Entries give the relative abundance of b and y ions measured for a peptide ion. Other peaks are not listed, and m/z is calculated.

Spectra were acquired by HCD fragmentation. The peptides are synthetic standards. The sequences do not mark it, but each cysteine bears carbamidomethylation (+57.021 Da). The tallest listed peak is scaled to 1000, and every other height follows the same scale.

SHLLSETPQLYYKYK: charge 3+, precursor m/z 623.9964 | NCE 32
147.11(120) y1
225.10(1000) b2
310.18(300) y2
334.17(12) b6(2+)
338.18(806) b3
382.70(75) y5(2+)
384.70(25) b7(2+)
438.27(241) y3
439.24(55) y6(2+)
451.27(387) b4
497.25(25) b9(2+)
503.27(44) y7(2+)
538.30(176) b5
551.80(758) y8(2+)
601.33(436) y4
602.32(188) y9(2+)
667.34(374) b6
710.36(118) y11(2+)
764.40(726) y5
766.90(94) y12(2+)
768.39(692) b7
823.45(89) y13(2+)
865.44(21) b8
877.48(725) y6
993.50(215) b9
1005.54(194) y7
1102.59(590) y8
1106.58(52) b10
1203.64(57) y9
1419.72(56) y11

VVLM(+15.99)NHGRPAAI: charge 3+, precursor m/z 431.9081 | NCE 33
132.10(152) y1
199.14(256) b2
203.14(83) y2
274.18(8) y3
361.21(280) y7(2+)
371.23(139) y4
418.23(271) y8(2+)
462.25(8) b8(2+)
491.75(577) y9(2+)
527.33(67) y5
546.29(22) b10(2+)
548.29(1000) y10(2+)
581.81(8) b11(2+)
584.35(683) y6
597.82(419) y11(2+)
721.41(355) y7
835.45(435) y8
982.49(64) y9
1095.57(8) y10

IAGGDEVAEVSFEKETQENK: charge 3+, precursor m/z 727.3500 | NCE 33
147.11(191) y1
185.13(965) b2
242.15(181) b3
261.16(429) y2
390.20(104) y3
518.26(103) y4
619.30(382) y5
620.30(202) y10(2+)
669.83(89) y11(2+)
734.35(192) y12(2+)
748.35(400) y6
769.87(623) y13(2+)
819.40(336) y14(2+)
876.44(415) y7
941.44(99) y16(2+)
941.46(99) b10
969.95(102) y17(2+)
998.46(889) y18(2+)
1005.48(244) y8
1033.98(695) y19(2+)
1152.55(330) y9
1239.59(1000) y10
1338.65(425) y11
1467.70(180) y12

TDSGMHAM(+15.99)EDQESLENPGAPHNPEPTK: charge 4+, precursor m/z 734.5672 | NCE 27
147.11(49) y1
217.08(405) b2
304.11(44) b3
345.21(222) y3
382.20(20) y11(3+)
411.71(19) y7(2+)
460.24(204) y8(2+)
495.75(33) y9(2+)
500.92(15) y14(3+)
524.26(85) y10(2+)
529.93(13) y15(3+)
546.19(185) b10(2+)
571.31(179) y5
572.79(1000) y11(2+)
610.22(252) b11(2+)
615.63(20) y17(3+)
629.23(47) b6
629.81(478) y12(2+)
674.74(264) b12(2+)
694.33(504) y13(2+)
696.99(18) y19(3+)
718.26(143) b13(2+)
746.00(14) y20(3+)
750.88(359) y14(2+)
774.80(32) b14(2+)
794.39(783) y15(2+)
815.36(29) y22(3+)
822.41(21) y7
839.32(28) b15(2+)
858.91(314) y16(2+)
878.05(19) y24(3+)
907.06(163) y25(3+)
919.46(529) y8
922.94(49) y17(2+)
945.40(49) y26(3+)
976.35(69) b9
980.46(45) y18(2+)
990.50(36) y9
1044.98(24) y19(2+)
1047.52(67) y10
1091.38(182) b10
1144.57(266) y11
1219.44(90) b11
1258.62(45) y12
1348.48(39) b12
1387.66(22) y13
1435.51(28) b13

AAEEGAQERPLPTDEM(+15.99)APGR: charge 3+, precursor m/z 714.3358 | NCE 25
143.08(374) b2
175.12(22) y1
272.12(198) b3
329.19(51) y3
400.23(43) y4
401.17(160) b4
458.19(54) b5
471.72(53) b9(2+)
495.22(392) y9(2+)
520.24(49) b10(2+)
529.23(63) b6
547.27(58) y5
576.79(59) b11(2+)
600.29(50) y11(2+)
657.28(43) b7
676.31(73) y6
678.34(127) y12(2+)
742.86(197) y13(2+)
786.33(33) b8
791.34(68) y7
806.89(293) y14(2+)
842.41(294) y15(2+)
870.92(1000) y16(2+)
892.38(46) y8
935.44(443) y17(2+)
942.43(65) b9
989.44(223) y9
999.96(351) y18(2+)
1035.48(22) y19(2+)
1152.56(83) b11
1199.57(33) y11

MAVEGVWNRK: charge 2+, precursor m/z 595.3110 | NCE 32
147.11(75) y1
203.08(1000) b2
302.15(329) b3
303.21(34) y2
380.22(127) y6(2+)
417.26(143) y3
431.20(71) b4
444.74(200) y7(2+)
488.22(65) b5
494.27(490) y8(2+)
529.79(263) y9(2+)
587.29(52) b6
603.34(547) y4
702.40(154) y5
759.43(899) y6
888.47(901) y7
987.54(410) y8
1043.51(17) b9
1058.57(170) y9

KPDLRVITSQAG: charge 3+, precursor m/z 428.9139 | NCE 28
147.08(277) y2
226.15(41) b2
341.18(146) b3
355.22(22) b6(2+)
411.76(68) b7(2+)
462.29(201) b8(2+)
505.80(566) b9(2+)
569.83(1000) b10(2+)
576.30(22) y6
605.35(112) b11(2+)
1010.60(67) b9

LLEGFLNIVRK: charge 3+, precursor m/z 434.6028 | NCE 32
147.11(87) y1
227.18(241) b2
303.21(165) y2
315.21(54) y5(2+)
371.75(170) y6(2+)
402.28(408) y3
445.28(127) y7(2+)
473.80(346) y8(2+)
515.37(352) y4
538.32(408) y9(2+)
594.86(159) y10(2+)
629.41(1000) y5
742.49(573) y6
889.56(86) y7
946.58(375) y8
1075.63(55) y9

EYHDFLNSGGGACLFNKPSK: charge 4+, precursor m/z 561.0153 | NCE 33
147.11(743) y1
234.14(247) y2
331.20(1000) y3
459.29(154) y4
497.26(646) y8(2+)
532.78(377) y9(2+)
545.20(480) b4
573.34(396) y5
589.80(771) y11(2+)
618.31(929) y12(2+)
661.83(525) y13(2+)
692.27(634) b5
718.85(192) y14(2+)
720.40(736) y6
805.35(193) b6
833.49(291) y7
993.52(257) y8

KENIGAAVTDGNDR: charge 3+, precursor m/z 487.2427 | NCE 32
175.12(398) y1
258.14(62) b2
271.65(65) b5(2+)
288.62(30) y5(2+)
307.17(61) b6(2+)
339.15(104) y6(2+)
342.69(62) b7(2+)
372.19(37) b3
404.19(36) y3
442.75(54) b9(2+)
461.21(782) y4
485.27(63) b4
542.29(137) b5
576.24(717) y5
613.33(443) b6
643.30(63) b13(2+)
677.28(1000) y6
684.37(760) b7
776.35(122) y7
783.44(165) b8

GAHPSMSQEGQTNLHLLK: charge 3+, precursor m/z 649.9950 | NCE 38
129.07(122) b2
147.11(415) y1
187.14(19) y3(2+)
260.20(224) y2
266.12(1000) b3
334.64(37) b7(2+)
363.18(20) b4
373.28(216) y3
419.76(32) y7(2+)
450.21(176) b5
463.20(22) b9(2+)
510.34(375) y4
581.25(365) b6
623.42(144) y5
668.28(312) b7
737.47(165) y6
796.34(268) b8
838.51(246) y7
925.38(100) b9
982.40(86) b10
1023.59(171) y9
1152.64(79) y10